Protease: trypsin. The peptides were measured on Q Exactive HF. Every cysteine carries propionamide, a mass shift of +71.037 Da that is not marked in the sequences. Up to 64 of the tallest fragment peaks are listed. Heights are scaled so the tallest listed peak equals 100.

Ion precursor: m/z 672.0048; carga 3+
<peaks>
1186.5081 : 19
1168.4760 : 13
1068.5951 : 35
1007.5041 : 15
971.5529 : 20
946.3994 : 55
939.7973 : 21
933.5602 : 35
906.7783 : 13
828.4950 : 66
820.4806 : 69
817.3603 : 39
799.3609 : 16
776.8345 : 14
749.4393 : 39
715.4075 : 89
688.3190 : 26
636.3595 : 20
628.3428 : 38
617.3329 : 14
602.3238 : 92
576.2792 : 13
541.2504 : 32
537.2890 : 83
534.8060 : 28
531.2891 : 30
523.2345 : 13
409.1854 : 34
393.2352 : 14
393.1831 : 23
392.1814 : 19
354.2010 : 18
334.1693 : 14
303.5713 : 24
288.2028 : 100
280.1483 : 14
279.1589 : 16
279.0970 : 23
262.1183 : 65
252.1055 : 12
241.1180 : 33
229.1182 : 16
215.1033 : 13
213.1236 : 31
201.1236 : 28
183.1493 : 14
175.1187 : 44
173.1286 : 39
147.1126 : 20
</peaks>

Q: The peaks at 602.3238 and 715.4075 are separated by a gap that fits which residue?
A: gap=113.0837; residue=leucine or isoleucine (L/I); residue mass=113.0841

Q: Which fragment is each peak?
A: 175.12 -> y1 | 201.12 -> internal DI-CO | 213.12 -> internal PE(+14.02)-CO | 229.12 -> internal DI | 241.12 -> internal PE(+14.02) | 252.11 -> b3 | 288.20 -> y2 | 354.20 -> internal PE(+14.02)L | 409.19 -> b8 2+ | 523.23 -> b6-H2O | 531.29 -> y4 | 534.81 -> y9 2+ | 541.25 -> b6 | 602.32 -> y5 | 688.32 -> b7 | 715.41 -> y6 | 799.36 -> b8-H2O | 817.36 -> b8 | 828.50 -> y7 | 946.40 -> b9 | 971.55 -> y8 | 1007.50 -> precursor 2+ | 1068.60 -> y9 | 1186.51 -> b11

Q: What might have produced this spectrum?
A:
  GGHFAAFEEPE(+14.02)LLAQDIR	90%

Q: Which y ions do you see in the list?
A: y1, y2, y4, y5, y6, y7, y8 and y9.